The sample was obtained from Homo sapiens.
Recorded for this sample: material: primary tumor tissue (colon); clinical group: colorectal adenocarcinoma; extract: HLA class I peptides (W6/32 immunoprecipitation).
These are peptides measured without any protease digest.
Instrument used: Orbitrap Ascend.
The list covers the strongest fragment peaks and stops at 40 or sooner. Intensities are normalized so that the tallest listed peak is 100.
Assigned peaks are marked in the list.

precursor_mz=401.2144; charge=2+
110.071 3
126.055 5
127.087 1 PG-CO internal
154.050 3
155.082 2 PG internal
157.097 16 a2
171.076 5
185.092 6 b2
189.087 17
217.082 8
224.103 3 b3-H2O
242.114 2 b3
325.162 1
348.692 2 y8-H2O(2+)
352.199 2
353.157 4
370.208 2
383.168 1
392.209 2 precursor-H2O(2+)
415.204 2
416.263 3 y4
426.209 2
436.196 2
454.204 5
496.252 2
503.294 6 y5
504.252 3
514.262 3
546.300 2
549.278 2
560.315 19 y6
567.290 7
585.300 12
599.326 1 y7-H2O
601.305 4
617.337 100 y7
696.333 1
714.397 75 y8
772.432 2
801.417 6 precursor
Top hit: SPGGSGRAL (99%)
Formula: C32H56N12O12; Intensity explained: 71%; Bonds covered: 5 of 8; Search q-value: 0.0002; Species: Homo sapiens; Measured neutral mass: 800.414 Da